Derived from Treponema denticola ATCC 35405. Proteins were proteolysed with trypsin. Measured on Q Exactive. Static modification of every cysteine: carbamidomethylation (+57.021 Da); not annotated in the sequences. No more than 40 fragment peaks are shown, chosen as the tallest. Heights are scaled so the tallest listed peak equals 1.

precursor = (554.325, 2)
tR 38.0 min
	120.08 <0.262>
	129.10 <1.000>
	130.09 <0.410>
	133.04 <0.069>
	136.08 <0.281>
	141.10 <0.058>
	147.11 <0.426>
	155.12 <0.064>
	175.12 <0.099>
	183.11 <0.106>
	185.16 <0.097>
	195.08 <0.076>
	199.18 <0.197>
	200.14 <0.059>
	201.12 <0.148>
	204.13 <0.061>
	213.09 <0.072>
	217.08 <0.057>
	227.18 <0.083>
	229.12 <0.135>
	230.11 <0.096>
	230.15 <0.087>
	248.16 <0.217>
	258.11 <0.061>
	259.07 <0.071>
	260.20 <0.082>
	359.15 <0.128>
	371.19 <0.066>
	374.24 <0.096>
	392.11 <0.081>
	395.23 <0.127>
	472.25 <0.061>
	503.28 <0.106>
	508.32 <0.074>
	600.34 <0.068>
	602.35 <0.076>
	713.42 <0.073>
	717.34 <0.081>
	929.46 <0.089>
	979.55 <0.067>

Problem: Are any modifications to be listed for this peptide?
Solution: No, nothing to report.

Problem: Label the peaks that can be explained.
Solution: 147.11 (y1), 248.16 (y2), 395.23 (y3), 508.32 (y4), 979.55 (y8), 230.15 (b2), 600.34 (b5), 713.42 (b6), 129.10 (y1-H2O), 130.09 (y1-NH3), 359.15 (int TQE), 371.19 (int QEI), 503.28 (int EILF), 120.08 (imm F)

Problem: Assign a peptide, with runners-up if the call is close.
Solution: KTQEILFTK (very high, 99%)

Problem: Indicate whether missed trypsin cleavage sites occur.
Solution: The peptide has 1, after K1.

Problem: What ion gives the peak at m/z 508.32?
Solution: The signal at m/z 508.32 is annotated y4: the last 4 residues (LFTK), charge 1+.

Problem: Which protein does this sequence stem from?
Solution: Peptidase S9 prolyl oligopeptidase catalytic domain-containing protein (TDE_0100, Q73RI8), residues 204 to 212.